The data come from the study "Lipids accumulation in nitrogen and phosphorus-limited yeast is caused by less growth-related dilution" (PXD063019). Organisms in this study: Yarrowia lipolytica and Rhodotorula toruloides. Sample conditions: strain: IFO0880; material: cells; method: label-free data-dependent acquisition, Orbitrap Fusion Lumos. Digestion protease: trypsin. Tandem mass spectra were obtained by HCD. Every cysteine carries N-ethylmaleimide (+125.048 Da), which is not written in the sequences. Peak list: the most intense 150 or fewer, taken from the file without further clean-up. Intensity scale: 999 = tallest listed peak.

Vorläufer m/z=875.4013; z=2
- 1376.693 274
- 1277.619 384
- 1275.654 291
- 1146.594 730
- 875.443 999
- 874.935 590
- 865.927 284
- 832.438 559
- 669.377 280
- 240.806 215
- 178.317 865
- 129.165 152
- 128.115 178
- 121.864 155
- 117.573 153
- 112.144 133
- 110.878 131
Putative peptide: EDETESNLYAFYIR
Match confidence: 0.90
Mods: none
Calculated mass: 1748.7893 Da
Bond coverage: 5 of 13
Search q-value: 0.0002
Precursor neutral mass: 1748.788 Da
Order not shown by the fragments: E1-E3, S6-L8, A10-R14
Fragment ions:
669.377  y5
832.438  y6
1146.594  y9
1275.654  y10
1376.693  y11